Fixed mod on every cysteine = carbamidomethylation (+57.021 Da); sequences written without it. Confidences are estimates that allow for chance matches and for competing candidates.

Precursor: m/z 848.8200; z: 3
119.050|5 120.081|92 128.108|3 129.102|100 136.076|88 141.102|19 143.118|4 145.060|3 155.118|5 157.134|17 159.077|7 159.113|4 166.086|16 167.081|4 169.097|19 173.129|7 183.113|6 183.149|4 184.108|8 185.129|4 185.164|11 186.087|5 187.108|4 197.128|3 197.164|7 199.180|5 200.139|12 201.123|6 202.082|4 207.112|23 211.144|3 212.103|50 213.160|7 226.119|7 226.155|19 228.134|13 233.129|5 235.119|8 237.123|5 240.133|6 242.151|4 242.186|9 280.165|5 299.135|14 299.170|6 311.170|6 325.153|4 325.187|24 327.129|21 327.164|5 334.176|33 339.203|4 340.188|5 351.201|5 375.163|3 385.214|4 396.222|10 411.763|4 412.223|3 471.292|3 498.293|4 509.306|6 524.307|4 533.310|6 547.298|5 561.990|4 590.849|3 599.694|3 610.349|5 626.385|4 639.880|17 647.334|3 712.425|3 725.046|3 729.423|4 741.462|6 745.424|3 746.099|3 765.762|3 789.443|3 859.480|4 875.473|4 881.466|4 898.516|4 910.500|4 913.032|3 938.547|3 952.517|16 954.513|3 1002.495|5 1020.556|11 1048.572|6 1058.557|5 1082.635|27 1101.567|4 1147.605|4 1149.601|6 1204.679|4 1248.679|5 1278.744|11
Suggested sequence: not identified

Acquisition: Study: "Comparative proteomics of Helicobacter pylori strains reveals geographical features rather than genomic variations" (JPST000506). The sample: organism: Helicobacter pylori. The protein sample was treated with trypsin for digestion.